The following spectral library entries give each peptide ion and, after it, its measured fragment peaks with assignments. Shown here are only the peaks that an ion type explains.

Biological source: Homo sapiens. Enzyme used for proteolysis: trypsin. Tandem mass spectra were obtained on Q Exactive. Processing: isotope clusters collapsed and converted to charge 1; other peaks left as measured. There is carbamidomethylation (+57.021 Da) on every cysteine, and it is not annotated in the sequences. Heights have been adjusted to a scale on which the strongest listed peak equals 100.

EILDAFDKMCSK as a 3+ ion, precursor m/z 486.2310
102.055	14	a(1)+
120.081	100	immonium F
129.102	45	y(1)-H2O+
130.087	13	y(1)-NH3+
147.113	17	y(1)+
159.076	15	DA-CO internal
187.071	15	DA internal
191.118	9	AF-CO internal
201.123	21	LD-CO internal
215.139	45	a(2)+
219.112	5	AF internal
229.118	42	LD internal
234.144	7	y(2)+
244.128	7	DK internal
300.155	14	LDA internal
384.673	14	y(6)++
394.176	21	y(3)+
525.217	25	y(4)+
653.309	14	y(5)+
768.333	29	y(6)+
915.408	32	y(7)+
986.439	48	y(8)+
1101.471	80	y(9)+
1214.553	24	y(10)+
Conf.: 0.99

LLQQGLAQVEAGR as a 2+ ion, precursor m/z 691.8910
101.071	100	immonium Q
102.055	38	immonium E
175.119	28	y(1)+
199.180	74	a(2)+
227.175	34	b(2)+
242.150	25	GLA internal
303.179	33	y(3)+
355.233	24	b(3)+
432.219	30	y(4)+
531.286	29	y(5)+
569.802	35	y(11)-H2O++
659.344	31	y(6)+
730.385	58	y(7)+
843.462	23	y(8)+
900.488	90	y(9)+
1028.546	53	y(10)+
1156.594	23	y(11)+
Conf.: 0.99